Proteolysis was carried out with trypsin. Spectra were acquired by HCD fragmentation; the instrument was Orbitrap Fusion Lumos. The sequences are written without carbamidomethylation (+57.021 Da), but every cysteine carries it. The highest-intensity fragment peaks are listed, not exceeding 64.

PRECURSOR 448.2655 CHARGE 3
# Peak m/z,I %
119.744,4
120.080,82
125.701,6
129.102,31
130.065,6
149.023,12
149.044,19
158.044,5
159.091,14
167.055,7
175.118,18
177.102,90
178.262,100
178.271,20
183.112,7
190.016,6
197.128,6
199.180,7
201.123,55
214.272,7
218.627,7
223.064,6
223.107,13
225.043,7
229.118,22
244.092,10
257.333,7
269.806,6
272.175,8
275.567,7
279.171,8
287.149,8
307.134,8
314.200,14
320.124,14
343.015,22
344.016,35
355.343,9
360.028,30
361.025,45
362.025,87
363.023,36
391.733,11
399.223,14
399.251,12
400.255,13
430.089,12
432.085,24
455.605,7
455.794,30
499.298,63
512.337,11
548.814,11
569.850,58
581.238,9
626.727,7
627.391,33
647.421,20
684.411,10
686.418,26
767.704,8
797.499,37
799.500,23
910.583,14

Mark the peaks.
immonium F 120.080 | y1 175.118 | a2 177.102 | y5²⁺ 314.200 | b3 320.124 | int(DILG) 399.223 | y7²⁺ 399.251 | y8²⁺ 455.794 | y4 499.298 | y9²⁺ 512.337 | y10²⁺ 569.850 | y5 627.391 | y7 797.499 | y8 910.583

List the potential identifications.
#1 GFDILGIKPVQR, 0.99

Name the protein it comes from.
Arginine--tRNA ligase, cytoplasmic (RARS1, A0A096MLR0, Papio anubis), residues 648 to 659.

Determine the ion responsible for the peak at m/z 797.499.
Ion y7 is the peak at m/z 797.499: the last 7 residues (GIKPVQR), charge 1+.